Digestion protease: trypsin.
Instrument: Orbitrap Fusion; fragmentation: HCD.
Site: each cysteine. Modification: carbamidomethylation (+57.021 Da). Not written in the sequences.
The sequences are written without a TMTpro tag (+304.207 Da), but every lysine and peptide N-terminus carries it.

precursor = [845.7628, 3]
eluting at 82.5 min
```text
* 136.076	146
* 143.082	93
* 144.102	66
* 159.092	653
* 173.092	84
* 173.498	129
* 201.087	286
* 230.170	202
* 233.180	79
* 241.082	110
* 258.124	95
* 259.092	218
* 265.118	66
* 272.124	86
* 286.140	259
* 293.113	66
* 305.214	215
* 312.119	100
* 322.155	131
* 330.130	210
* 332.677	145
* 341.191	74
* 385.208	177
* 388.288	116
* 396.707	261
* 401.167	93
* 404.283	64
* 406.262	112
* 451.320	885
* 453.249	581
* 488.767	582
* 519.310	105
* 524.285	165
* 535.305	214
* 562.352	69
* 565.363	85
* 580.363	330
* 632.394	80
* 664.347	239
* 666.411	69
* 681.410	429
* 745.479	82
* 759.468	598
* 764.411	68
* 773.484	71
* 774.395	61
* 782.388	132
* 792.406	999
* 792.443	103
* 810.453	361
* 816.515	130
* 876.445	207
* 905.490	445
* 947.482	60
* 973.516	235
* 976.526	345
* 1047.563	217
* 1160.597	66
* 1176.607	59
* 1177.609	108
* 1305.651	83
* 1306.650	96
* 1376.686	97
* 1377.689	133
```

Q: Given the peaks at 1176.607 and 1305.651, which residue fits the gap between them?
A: Observed 129.044, residue mass 129.043, matched to glutamate (E).

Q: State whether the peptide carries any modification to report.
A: Nope.

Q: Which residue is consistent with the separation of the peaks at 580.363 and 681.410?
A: The difference is 101.047, which corresponds to threonine (T), residue mass 101.048.

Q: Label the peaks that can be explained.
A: [(451.32, "y1"), (580.36, "y2"), (681.41, "y3"), (810.45, "y4"), (973.52, "y5"), (406.26, "b1"), (535.31, "b2"), (664.35, "b3"), (792.41, "b4"), (905.49, "b5"), (976.53, "b6"), (1047.56, "b7"), (1176.61, "b8"), (1305.65, "b9"), (1376.69, "b10"), (562.35, "y2-H2O"), (792.44, "y4-H2O"), (774.40, "b4-H2O"), (764.41, "a4"), (143.08, "internal AA"), (173.09, "internal AE-CO"), (201.09, "internal AE"), (241.08, "internal EE-H2O"), (258.12, "internal AW"), (259.09, "internal EE"), (265.12, "internal YE-CO"), (272.12, "internal AAE"), (293.11, "internal YE"), (312.12, "internal AEE-H2O"), (330.13, "internal AEE"), (385.21, "internal IAAE"), (401.17, "internal AAEE"), (136.08, "imm(Y)"), (159.09, "imm(W)"), (305.21, "tag ion"), (1306.65, "b9 M+1"), (1377.69, "b10 M+1")]

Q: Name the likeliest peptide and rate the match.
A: TEEQIAAEEAWYETEK
Chance of being right: 0.99
Also possible: none close

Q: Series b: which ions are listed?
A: b1, b2, b3, b4, b5, b6, b7, b8, b9 and b10.

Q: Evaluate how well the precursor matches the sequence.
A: Against the calculated m/z of 845.7631, the error is -0.3 ppm.

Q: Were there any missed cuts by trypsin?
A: No site was missed.

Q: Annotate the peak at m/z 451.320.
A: mz=451.320; ion=y1; description=the last residue (K), charge 1+